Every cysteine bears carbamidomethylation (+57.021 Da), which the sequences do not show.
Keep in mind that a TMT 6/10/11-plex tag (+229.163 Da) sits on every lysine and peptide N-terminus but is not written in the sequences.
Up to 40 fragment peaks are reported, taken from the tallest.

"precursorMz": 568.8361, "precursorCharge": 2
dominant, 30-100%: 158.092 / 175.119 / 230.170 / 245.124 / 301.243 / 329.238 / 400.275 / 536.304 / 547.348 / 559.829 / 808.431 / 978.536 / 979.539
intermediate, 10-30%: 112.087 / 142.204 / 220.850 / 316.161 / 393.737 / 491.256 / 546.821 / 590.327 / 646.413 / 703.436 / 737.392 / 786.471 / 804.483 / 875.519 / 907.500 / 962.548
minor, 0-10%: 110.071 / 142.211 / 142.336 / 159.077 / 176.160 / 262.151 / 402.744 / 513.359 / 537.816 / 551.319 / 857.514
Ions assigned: 175.12 y1 +R | 262.15 y2 +S | 491.26 y5 +GTA | 590.33 y6 +V | 737.39 y7 +F | 808.43 y8 +A | 329.24 b1 +V | 400.28 b2 +A | 547.35 b3 +F | 646.41 b4 +V | 703.44 b5 +G | 804.48 b6 +T | 875.52 b7 +A | 962.55 b8 +S | 158.09 y1-NH3 | 245.12 y2-NH3 | 316.16 y3-NH3 | 786.47 b6-H2O | 857.51 b7-H2O | 301.24 a1 | 559.83 prec-H2O++ | 159.08 internal-GT | 112.09 R-NH3 immonium | 230.17 tag ion
Likeliest peptide: VAFVGTASR - very high
Modifications: only the fixed ones | Explained intensity: 74% | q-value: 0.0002 | Neutral mass: 1135.658 Da | Order not fixed by the main ion series: none

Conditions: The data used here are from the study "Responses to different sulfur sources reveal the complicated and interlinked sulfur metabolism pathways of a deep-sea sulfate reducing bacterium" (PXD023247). Organism: Oceanidesulfovibrio marinus. The sample: run type: fraction series; strain: CS1; material: cells. Digestion: trypsin. The fragmentation method was HCD, and the measurements were made on Q Exactive Plus.